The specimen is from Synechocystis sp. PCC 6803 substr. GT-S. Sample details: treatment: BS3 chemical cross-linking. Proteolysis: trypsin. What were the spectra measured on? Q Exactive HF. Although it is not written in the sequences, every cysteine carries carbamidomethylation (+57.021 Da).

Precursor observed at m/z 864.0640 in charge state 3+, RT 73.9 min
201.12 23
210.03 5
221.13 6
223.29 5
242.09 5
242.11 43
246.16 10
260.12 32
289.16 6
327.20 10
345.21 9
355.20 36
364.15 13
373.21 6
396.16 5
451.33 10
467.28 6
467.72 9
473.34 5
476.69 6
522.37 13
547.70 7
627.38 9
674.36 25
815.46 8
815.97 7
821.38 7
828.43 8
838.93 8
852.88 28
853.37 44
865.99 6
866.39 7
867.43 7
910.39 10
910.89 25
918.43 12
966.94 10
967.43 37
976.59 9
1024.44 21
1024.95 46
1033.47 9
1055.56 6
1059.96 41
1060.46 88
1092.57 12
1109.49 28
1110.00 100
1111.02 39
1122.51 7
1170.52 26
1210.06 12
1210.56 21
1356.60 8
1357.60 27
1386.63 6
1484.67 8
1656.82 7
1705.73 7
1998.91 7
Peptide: TASIVADLDGYQWHDEDWLEAR
Probability correct: 99%
Mods: none
Chemical formula: C115H164N30O39
Calculated mass: 2589.1772 Da
Error: -2.7 ppm
Backbone bonds with an ion: 12 of 21
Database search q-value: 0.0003
Protein: 1,4-alpha-glucan branching enzyme GlgB (glgB, P52981)
Location: 219-240
Taxon: Synechocystis sp.
Matched peaks: b3-H2O 242.11, y2 246.16, b3 260.12, a4 345.21, b4-H2O 355.20, b4 373.21, y5 674.36, y13 2+ 852.88, y13 2+ isotope 853.37, y14 2+ 910.39, y7 918.43, y15 2+ 966.94, y16 2+ 1024.44, y16 2+ isotope 1024.95, y17 2+ 1059.96, y17 2+ isotope 1060.46, y18 2+ 1109.49, y9 1170.52, y10 1356.60